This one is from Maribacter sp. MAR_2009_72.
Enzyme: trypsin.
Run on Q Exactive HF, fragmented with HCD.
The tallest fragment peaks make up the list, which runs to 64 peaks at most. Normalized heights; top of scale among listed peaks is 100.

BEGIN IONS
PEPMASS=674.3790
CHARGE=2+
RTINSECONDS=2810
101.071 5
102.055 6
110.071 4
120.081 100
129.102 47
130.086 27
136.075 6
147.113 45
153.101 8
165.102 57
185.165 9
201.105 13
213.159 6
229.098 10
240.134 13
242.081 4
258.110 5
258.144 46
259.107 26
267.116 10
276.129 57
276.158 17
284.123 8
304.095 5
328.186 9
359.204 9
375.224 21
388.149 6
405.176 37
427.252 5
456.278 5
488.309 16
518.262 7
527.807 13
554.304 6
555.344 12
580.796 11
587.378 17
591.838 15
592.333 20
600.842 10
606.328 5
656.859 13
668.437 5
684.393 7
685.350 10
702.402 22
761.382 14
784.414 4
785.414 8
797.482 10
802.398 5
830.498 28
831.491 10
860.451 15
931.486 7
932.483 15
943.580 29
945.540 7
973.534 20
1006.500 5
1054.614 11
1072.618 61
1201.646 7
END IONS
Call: FQELKDVLVEK (confidence 0.99)
Molecular formula: C62H102N14O19 | Theoretical neutral mass: 1346.7446 Da | Precursor error: -0.8 ppm | Cleavages seen: 9 of 10 | Order not shown by the fragments: Q2-E3
Peak identities: 120.081 imm(F), 129.102 y1-H2O, 258.144 y2-H2O, 147.113 y1, 405.176 b3, 943.580 y8, 830.498 y7, 130.086 y1-NH3, 259.107 b2-NH3, 702.402 y6, 375.224 y3, 973.534 b8, 276.158 y2, 587.378 y5, 488.309 y4, 860.451 b7, 591.838 y10-H2O^2, 761.382 b6, 600.842 y10^2, 328.186 int. DVL, 185.165 int. VL-CO, 945.540 a8, 518.262 b4, 684.393 y6-H2O, 1201.646 b10, 102.055 imm(E), 213.159 int. VL, 388.149 b3-NH3, 427.252 int. DVLV, 258.110 int. QE, 101.071 imm(Q)
Another precursor seems to contribute: DAPMFVMGVNHK, 2+, precursor 673.32. Ions: 284.123 b3, 554.304 y5, 784.414 y7, 931.486 y8